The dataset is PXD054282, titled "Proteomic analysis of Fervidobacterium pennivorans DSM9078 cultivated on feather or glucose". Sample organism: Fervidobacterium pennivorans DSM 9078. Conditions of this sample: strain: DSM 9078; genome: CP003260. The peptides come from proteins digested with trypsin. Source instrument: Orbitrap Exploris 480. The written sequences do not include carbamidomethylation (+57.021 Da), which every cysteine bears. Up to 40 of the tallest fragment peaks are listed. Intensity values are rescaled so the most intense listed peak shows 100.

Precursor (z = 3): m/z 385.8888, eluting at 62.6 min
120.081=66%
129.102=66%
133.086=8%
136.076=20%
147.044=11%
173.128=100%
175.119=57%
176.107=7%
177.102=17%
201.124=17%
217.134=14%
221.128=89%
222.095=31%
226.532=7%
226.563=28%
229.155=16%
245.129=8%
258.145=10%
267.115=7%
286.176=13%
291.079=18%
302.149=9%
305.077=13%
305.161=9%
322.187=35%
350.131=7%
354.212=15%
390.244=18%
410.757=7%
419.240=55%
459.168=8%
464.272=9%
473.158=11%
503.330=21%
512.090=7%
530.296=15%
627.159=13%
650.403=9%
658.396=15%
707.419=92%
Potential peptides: {"TFSIGFLSKR": "secure"}
Modifications: none; Formula: C54H86N14O14; Monoisotopic mass: 1154.6448 Da; Precursor error: -0.2 ppm; From protein: ATPase component of various ABC-type transport systems with duplicated ATPase domain (Ferpe_0405, H9UAK2); Taxon: Fervidobacterium pennivorans
Fragment assignments: 120.08 [imm F] | 175.12 [y1] | 221.13 [a2] | 258.15 [internal-SIG] | 354.21 [y6^2] | 390.24 [y3] | 410.76 [y7^2] | 503.33 [y4] | 650.40 [y5] | 707.42 [y6]